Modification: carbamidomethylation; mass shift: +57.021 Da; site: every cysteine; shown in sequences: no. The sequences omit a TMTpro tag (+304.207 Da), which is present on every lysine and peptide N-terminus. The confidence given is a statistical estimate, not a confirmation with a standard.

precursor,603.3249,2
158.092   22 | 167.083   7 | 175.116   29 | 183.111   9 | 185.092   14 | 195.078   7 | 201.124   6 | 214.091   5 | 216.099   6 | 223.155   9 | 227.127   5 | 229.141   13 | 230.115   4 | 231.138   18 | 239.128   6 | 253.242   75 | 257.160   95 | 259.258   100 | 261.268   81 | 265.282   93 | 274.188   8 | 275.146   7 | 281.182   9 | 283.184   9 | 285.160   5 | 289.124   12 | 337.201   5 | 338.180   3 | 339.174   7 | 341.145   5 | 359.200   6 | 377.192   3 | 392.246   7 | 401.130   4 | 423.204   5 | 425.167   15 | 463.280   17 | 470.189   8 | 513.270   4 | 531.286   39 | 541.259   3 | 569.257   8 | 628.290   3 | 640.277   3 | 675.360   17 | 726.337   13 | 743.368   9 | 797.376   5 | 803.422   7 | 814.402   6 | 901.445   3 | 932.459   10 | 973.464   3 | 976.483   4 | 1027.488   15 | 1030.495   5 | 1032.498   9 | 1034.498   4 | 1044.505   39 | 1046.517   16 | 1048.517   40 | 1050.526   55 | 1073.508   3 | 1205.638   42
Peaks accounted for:
* 175.12 = y1+
* 274.19 = y2+
* 531.29 = y4+
* 743.37 = y6+
* 814.40 = y7+
* 392.25 = b1+
* 463.28 = b2+
* 675.36 = b4+
* 803.42 = b5+
* 932.46 = b6+
* 158.09 = y1-NH3+
* 257.16 = y2-NH3+
* 513.27 = y4-H2O+
* 726.34 = y6-NH3+
* 797.38 = y7-NH3+
* 1205.64 = p+
* 341.15 = PDQ internal
* 470.19 = PDQE internal
* 569.26 = PDQEV internal
Candidate peptides:
* SAPDQEVR	99%
Chemical formula: C44[13C]7H85N13[15N]2O18; Precursor error: -1.7 ppm; Matched intensity: 32%; Organism: Cricetulus griseus

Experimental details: Taxon: Cricetulus griseus. Recorded for this sample: run type: fraction series; strain: CHO-K1 GS; material: cells; extract: tryptic peptides, high pH reversed-phase fraction; fraction: fraction 1. Enzyme used for proteolysis: trypsin. The data come from timsTOF Pro.